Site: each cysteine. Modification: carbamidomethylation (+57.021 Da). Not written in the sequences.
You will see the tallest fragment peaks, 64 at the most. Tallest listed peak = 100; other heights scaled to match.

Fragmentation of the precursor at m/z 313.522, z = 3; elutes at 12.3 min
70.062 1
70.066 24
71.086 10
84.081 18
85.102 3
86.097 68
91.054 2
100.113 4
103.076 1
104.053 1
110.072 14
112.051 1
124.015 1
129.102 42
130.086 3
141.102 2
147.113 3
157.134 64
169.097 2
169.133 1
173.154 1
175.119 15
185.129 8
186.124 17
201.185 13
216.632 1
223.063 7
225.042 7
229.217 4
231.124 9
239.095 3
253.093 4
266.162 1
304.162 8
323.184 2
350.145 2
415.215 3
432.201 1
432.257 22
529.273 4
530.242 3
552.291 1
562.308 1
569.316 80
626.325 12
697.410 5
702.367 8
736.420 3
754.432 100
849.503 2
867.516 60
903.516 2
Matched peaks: {"175.119": "y(1)+ +R", "304.162": "y(2)+ +E", "432.257": "y(3)+ +K", "216.632": "y(3)++", "569.316": "y(4)+ +H", "697.410": "y(5)+ +K", "754.432": "y(6)+ +G", "867.516": "y(7)+ +L", "185.129": "b(2)+ +AL", "552.291": "y(4)-NH3+", "736.420": "y(6)-H2O+", "849.503": "y(7)-H2O+", "157.134": "a(2)+", "186.124": "internal GK", "266.162": "internal KH", "323.184": "internal GKH", "84.081": "K-NH3 immonium", "86.097": "L/I immonium", "110.072": "H immonium"}
Proposed peptides:
1. ALGKHKER (confidence 0.99)
Modified residues: none
Chemical formula: C40H71N15O11
Monoisotopic mass: 937.5457 Da
Matched intensity: 73%
Bonds covered: 7 of 7
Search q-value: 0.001
Order not fixed by the main ion series: none

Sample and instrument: The origin of the sample is Homo sapiens. The enzyme used for digestion was trypsin. Peptides were fragmented with HCD and the spectra were recorded on Q Exactive.